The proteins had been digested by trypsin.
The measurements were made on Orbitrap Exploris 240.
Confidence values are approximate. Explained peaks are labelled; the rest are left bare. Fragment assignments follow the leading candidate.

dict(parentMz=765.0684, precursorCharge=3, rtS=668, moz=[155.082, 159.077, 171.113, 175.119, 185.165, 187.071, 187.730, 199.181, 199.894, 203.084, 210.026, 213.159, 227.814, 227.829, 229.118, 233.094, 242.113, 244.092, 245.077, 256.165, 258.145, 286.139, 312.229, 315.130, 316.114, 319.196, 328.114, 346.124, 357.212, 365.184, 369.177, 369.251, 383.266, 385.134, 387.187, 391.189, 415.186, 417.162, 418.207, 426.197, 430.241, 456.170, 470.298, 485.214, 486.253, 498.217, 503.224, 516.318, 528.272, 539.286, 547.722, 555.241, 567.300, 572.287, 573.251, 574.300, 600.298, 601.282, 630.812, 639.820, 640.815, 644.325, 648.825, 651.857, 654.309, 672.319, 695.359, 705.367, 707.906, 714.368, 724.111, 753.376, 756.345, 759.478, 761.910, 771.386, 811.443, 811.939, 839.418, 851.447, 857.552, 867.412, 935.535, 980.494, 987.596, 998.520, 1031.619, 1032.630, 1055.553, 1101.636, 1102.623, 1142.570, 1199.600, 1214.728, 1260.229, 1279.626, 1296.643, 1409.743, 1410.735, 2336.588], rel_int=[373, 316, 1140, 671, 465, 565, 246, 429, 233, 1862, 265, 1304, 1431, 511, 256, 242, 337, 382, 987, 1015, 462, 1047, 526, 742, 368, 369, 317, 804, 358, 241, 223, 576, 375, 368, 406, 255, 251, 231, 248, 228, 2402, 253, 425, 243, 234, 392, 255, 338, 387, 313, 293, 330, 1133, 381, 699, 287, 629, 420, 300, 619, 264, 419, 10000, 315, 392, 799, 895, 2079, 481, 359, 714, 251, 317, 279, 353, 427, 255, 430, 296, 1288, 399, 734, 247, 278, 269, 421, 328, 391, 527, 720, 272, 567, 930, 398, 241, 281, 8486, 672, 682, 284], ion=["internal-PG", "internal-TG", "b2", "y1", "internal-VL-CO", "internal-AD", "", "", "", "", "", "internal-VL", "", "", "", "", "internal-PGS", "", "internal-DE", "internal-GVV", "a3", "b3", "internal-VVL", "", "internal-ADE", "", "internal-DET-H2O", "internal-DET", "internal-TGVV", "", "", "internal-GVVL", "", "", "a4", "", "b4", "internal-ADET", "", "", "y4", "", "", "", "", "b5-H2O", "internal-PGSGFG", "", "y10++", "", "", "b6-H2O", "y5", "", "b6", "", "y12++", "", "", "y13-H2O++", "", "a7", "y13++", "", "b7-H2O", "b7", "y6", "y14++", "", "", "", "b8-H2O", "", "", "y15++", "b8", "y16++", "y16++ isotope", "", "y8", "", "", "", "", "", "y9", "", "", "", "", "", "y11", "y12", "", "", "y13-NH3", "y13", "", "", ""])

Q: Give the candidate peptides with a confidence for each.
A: VADETGVVLLPGSGFGVQHPSAR
Est. probability: 99%

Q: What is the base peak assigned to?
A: The peak at m/z 648.825 is the ion y13++, which here means the last 13 residues (PGSGFGVQHPSAR), charge 2+.